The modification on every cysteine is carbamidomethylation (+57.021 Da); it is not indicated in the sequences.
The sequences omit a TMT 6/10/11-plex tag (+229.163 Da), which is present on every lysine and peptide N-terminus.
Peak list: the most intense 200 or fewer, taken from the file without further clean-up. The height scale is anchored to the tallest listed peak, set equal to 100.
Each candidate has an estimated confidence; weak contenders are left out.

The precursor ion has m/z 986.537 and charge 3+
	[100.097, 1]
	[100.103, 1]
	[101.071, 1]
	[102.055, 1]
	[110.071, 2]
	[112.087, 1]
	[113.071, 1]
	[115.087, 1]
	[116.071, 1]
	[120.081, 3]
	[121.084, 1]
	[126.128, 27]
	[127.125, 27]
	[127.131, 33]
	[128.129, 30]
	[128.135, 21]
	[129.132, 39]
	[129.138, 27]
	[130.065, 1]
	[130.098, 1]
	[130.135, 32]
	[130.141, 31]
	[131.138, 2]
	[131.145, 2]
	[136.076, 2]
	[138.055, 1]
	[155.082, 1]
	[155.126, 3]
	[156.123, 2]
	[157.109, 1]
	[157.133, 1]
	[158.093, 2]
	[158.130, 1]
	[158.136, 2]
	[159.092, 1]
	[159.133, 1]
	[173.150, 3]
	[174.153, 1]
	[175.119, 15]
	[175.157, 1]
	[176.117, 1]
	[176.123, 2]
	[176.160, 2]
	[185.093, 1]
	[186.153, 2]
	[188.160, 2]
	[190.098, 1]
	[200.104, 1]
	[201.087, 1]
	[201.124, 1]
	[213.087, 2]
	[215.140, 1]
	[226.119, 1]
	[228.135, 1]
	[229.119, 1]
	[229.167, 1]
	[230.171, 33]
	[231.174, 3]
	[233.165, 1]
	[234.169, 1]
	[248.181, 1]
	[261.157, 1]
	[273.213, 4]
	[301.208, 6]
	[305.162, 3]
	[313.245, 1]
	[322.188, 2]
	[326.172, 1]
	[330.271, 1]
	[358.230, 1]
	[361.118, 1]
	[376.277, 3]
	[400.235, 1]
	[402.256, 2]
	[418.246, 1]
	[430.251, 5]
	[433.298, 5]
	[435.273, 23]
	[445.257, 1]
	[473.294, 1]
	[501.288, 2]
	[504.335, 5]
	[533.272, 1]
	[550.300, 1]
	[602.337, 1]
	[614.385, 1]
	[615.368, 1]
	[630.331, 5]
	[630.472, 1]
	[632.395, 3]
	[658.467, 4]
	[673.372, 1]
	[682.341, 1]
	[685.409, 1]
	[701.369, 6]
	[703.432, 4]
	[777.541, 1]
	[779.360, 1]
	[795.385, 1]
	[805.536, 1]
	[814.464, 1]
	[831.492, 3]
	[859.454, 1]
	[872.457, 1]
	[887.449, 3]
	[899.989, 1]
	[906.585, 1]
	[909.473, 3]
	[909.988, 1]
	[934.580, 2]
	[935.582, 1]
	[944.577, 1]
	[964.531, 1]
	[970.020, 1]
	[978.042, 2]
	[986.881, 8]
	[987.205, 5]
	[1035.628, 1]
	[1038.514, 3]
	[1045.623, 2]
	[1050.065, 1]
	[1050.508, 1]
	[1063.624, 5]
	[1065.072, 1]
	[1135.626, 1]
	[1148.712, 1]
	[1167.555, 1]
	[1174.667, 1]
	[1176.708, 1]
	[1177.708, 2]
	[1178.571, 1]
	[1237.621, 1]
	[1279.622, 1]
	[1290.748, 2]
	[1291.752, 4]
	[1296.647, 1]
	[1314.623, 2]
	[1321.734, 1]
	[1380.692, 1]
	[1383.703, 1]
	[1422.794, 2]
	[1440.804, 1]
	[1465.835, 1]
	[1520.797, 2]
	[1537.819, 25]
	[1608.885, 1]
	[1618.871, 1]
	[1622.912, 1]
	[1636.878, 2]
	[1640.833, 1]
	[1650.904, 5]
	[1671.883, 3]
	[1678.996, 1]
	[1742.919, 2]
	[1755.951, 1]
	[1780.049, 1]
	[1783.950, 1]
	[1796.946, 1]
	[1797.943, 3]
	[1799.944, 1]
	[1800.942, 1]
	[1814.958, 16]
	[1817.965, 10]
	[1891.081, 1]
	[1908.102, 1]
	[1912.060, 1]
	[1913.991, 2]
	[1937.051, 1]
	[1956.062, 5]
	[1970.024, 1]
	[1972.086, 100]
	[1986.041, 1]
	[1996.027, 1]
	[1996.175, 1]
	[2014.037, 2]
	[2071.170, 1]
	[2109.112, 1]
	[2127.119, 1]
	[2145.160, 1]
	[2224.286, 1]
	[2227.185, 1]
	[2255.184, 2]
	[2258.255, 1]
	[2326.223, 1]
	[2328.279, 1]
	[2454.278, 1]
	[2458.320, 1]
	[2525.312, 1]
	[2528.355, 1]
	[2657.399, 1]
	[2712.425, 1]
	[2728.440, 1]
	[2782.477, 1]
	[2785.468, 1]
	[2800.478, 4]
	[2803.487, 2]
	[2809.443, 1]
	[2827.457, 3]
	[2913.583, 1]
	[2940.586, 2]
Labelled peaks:
y1 376.28
y2 433.30
y3 504.34
y4 632.40
y5 703.43
y6 831.49
y7 944.58
y8 1045.62
y9 1174.67
y10 1321.73
y11 1679.00
y12 1780.05
y13 1908.10
y14 2071.17
y16 2328.28
y18 2528.36
y19 2657.40
b1 301.21
b2 430.25
b3 501.29
b4 630.33
b5 701.37
b6 887.45
b7 1050.51
b8 1178.57
b9 1279.62
b10 1636.88
b11 1783.95
b13 2014.04
b14 2127.12
b15 2255.18
b16 2326.22
b17 2454.28
b18 2525.31
y4-H2O 614.39
y4-NH3 615.37
y6-NH3 814.46
y13-NH3 1891.08
b10-H2O 1618.87
b13-H2O 1996.03
b14-H2O 2109.11
a1 273.21
a2 402.26
a3 473.29
a4 602.34
a5 673.37
a6 859.45
a10 1608.89
a11 1755.95
a13 1986.04
a15 2227.19
imm. Q 101.07
imm. E 102.06
imm. F 120.08
imm. Y 136.08
imm. W 159.09
tag ion 230.17
reporter 126.13
reporter 127.13
reporter 127.13
reporter 128.13
reporter 128.14
reporter 129.13
reporter 129.14
reporter 130.14
reporter 130.14
reporter 131.14
reporter 131.15
imm. F M+1 121.08
tag ion M+1 231.17
Suggested sequence: AEAEAWYQTKFETLQAQAGK
Assignment confidence: near certain, 99%
Mods: only the fixed ones; Formula: C126[13C]12H212N29[15N]3O39; Calculated mass: 2956.5903 Da; Share of listed intensity explained: 54%; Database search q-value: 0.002; Protein's organism: Homo sapiens; Residues the ladder does not order: none

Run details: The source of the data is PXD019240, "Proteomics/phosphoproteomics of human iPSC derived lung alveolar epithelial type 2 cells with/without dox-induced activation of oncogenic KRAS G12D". Taxon: Homo sapiens. The sample: strain: iPSC line with NKX2-1 GFP and SFTPC tdTomato reporters; material: iPSC-derived alveolar epithelial type 2 cells; genotype: doxycycline-inducible KRAS G12D in AAVS1; extract: whole proteome; tmt mix: doxycycline vs vehicle. Digestion of the proteins employed trypsin. MS instrument: Q Exactive HF-X. Where isotope peaks gave a fragment's charge, it was converted to its singly charged m/z.